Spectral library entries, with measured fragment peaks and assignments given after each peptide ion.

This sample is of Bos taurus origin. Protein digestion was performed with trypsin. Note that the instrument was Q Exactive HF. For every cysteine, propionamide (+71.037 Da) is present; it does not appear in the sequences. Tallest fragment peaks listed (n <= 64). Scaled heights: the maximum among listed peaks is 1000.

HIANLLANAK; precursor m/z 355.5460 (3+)
- 74.030	28
- 74.061	59 [y1²⁺]
- 84.044	62
- 84.081	596 [imm. K-NH3]
- 86.097	1000 [imm. L/I]
- 88.040	34
- 91.058	41
- 102.055	26
- 104.053	45
- 110.071	89 [imm. H]
- 112.087	28
- 120.081	126
- 121.417	26
- 127.086	49
- 128.081	38
- 129.066	33
- 129.102	403 [y1-H2O]
- 130.086	44 [y1-NH3]
- 136.076	66
- 147.113	76 [y1]
- 155.081	66
- 158.092	27
- 175.119	210
- 183.149	73
- 185.165	108
- 186.087	47
- 197.164	80
- 199.180	98
- 202.600	27
- 204.133	41
- 206.270	37
- 211.145	48
- 212.969	87
- 213.160	39
- 215.138	35
- 218.149	77 [y2]
- 223.154	58 [a2]
- 225.159	28
- 243.133	39
- 251.149	120 [b2]
- 252.649	40
- 285.009	151
- 303.569	32
- 304.165	30
- 319.160	41
- 322.187	49 [b3]
- 332.195	44 [y3]
- 332.810	27
- 347.207	173
- 391.191	36
- 403.230	123 [y4]
- 417.247	33
- 436.228	81 [b4]
- 458.310	34
- 461.254	100
- 469.256	313
- 485.303	47
- 498.299	73
- 516.314	30 [y5]
- 517.796	131
- 549.310	73 [b5]
- 574.340	80
- 582.339	391
- 894.930	35
Reliability: very strong

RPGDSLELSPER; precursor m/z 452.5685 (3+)
- 102.055	480 [imm. E]
- 110.071	189
- 115.087	73
- 120.081	117
- 129.103	209
- 130.086	71
- 136.076	167
- 147.044	77
- 147.113	96
- 173.129	215 [SL-CO internal]
- 175.119	493 [y1]
- 197.129	67
- 201.110	195 [y3²⁺]
- 201.125	142 [SL internal]
- 203.101	164
- 210.087	61
- 215.139	81 [LE-CO internal]
- 223.155	72
- 227.103	58 [PE internal]
- 231.097	193
- 243.134	64 [LE internal]
- 244.166	48
- 244.627	157 [y4²⁺]
- 251.151	83
- 254.161	53 [b2]
- 256.631	46
- 257.124	51 [b5²⁺]
- 260.198	75
- 290.663	56
- 299.668	77
- 303.558	43
- 313.666	66 [b6²⁺]
- 347.679	44
- 378.188	114 [b7²⁺]
- 384.187	118 [y3-NH3]
- 401.214	999 [y3]
- 426.209	338 [b4]
- 434.731	56 [b8²⁺]
- 461.249	69
- 470.230	59 [y4-H2O]
- 471.225	47 [y4-NH3]
- 485.244	63 [a5]
- 488.246	1000 [y4]
- 488.326	58
- 495.230	201 [b5-H2O]
- 513.241	828 [b5]
- 517.794	108
- 574.348	148
- 583.325	76 [y5-H2O]
- 598.330	222 [a6]
- 601.331	740 [y5]
- 626.326	657 [b6]
- 653.371	93
- 673.426	173
- 712.364	179 [y6-H2O]
- 713.376	62
- 727.369	217 [a7]
- 728.382	67
- 730.369	346 [y6]
- 755.367	896 [b7]
- 766.467	54
- 840.457	75 [a8]
- 868.453	89 [b8]
- 1324.309	43
Reliability: very strong

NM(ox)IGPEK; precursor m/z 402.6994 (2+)
- 56.050	57
- 70.066	271 [imm. P]
- 72.081	188
- 74.060	82
- 84.045	61 [imm. E-H2O]
- 84.081	202 [imm. K-NH3]
- 86.097	184 [imm. L/I]
- 87.056	257 [a1]
- 88.040	256
- 101.071	95
- 110.071	56
- 120.081	49
- 129.066	94
- 129.102	297 [y1-H2O]
- 130.086	204 [y1-NH3]
- 147.113	422 [y1]
- 155.081	80
- 170.092	251
- 173.129	61
- 175.119	199
- 181.061	403
- 182.068	94
- 185.056	84
- 195.040	58
- 198.087	115 [b2-CH4SO]
- 201.123	44
- 202.082	45
- 212.966	47
- 213.050	66
- 227.103	75
- 230.077	92
- 235.108	233
- 245.059	131 [b2-NH3]
- 249.123	91
- 258.145	59 [y2-H2O]
- 262.086	548 [b2]
- 266.149	45
- 277.118	73
- 283.177	44
- 284.124	76 [GPE internal]
- 288.152	338
- 311.171	60 [b3-CH4SO]
- 313.121	87
- 313.678	70
- 328.147	45
- 332.668	107
- 341.181	137
- 344.668	60
- 353.674	692
- 362.187	336
- 370.699	121 [prec-CH4SO²⁺]
- 373.208	242 [y3]
- 375.170	43 [b3]
- 385.219	72
- 385.673	154
- 393.703	47
- 397.207	48 [IGPE internal]
- 407.207	108
- 412.219	45 [y4-H2O]
- 430.229	1000 [y4]
- 478.245	118
- 543.313	405 [y5]
- 544.325	77
- 575.297	198
Reliability: very strong

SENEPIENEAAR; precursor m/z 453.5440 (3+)
- 101.071	128
- 102.055	302 [imm. E]
- 104.053	134
- 110.071	81
- 120.080	64
- 126.066	72
- 129.102	233
- 130.086	120
- 147.113	261
- 155.081	55
- 171.077	91
- 173.128	1000
- 175.119	301 [y1]
- 181.097	157
- 183.076	66
- 183.150	89
- 189.087	130 [a2]
- 199.071	116 [b2-H2O]
- 201.087	101
- 201.123	277
- 209.091	162
- 217.081	141 [b2]
- 226.080	61
- 234.145	249
- 244.092	98
- 245.077	108
- 246.156	121 [y2]
- 266.150	59
- 312.119	63
- 317.188	186 [y3]
- 323.135	73 [NEP-H2O internal]
- 333.212	130
- 340.132	79
- 340.186	85 [EPI internal]
- 341.144	158 [NEP internal]
- 343.681	108
- 345.686	66
- 358.158	66
- 414.720	127
- 418.265	127
- 427.181	75
- 446.234	100 [y4]
- 460.168	165 [b4]
- 462.255	125
- 470.235	90
- 479.236	61
- 514.757	99 [y9²⁺]
- 530.304	83
- 533.304	286
- 546.319	60
- 557.221	78 [b5]
- 560.277	250 [y5]
- 570.273	281
- 577.283	423
- 579.282	166
- 671.307	91 [y6-H2O]
- 672.298	134 [y6-NH3]
- 678.365	86
- 686.351	183
- 689.320	222 [y6]
- 690.360	162
- 757.388	103
- 777.400	59
- 828.435	64
Reliability: very strong